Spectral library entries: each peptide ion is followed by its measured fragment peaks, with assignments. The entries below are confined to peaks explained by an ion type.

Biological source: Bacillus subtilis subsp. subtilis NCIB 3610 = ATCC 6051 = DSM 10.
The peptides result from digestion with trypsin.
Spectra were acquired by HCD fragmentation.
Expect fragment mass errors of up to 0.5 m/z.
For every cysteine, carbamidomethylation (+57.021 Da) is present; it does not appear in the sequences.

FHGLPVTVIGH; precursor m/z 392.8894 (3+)
213.07, 9999 [y2];
276.57, 1719 [b5(2+)];
285.16, 2473 [b2];
326.21, 5043 [y3 or b6(2+)];
342.14, 2498 [b3];
425.14, 5579 [y4];
455.16, 5132 [b4];
456.21, 1143 [b4 iso1];
526.23, 2969 [y5];
552.24, 1852 [b5]
ID confidence: firm